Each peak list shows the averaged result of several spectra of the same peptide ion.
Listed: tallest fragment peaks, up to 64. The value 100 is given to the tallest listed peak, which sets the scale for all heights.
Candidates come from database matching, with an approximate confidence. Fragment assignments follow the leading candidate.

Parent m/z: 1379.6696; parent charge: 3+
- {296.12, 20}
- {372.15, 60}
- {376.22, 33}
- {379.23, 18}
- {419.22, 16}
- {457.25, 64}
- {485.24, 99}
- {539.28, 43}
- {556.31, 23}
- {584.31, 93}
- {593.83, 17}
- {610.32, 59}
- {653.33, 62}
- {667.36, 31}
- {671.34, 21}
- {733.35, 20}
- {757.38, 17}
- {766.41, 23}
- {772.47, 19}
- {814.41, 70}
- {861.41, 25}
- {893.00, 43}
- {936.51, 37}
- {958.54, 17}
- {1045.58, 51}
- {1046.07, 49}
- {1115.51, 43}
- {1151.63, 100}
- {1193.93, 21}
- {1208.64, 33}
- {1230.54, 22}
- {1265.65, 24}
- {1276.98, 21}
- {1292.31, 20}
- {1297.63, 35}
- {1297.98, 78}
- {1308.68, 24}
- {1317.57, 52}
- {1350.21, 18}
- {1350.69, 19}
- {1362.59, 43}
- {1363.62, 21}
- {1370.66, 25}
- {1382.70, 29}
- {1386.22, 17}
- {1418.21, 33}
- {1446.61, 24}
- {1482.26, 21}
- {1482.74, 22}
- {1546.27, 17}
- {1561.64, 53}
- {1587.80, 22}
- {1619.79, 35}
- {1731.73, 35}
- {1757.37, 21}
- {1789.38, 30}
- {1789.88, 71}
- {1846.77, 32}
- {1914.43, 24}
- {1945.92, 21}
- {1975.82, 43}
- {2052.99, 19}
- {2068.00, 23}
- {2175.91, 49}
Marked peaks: y(10)^2 593.83, y(11)^2 667.36, y(6) 772.47, y(15)^2 893.00, y(16)^2 936.51, y(8) 958.54, y(18)^2 1045.58, y(20)^2 1151.63, y(22)^2 1265.65, y(34)^3 1297.98, y(24)-64^2 1350.69, y(24)^2 1382.70, y(25)-64^2 1386.22, y(25)^2 1418.21, y(26)^2 1482.26, y(26)^2 iso1 1482.74, y(31)^2 1789.88
Proposed peptide: NMPESPEIFEQAM(ox)SN(deam)LPDAFSPQLLFLDADRNTLIR 65%; N(deam)MPESPEIFEQAM(ox)SNLPDAFSPQLLFLDADRNTLIR 25%
The fragments leave the site open.
Organism: Escherichia coli

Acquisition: The sample originates from Escherichia coli. Method used for fragmentation: HCD.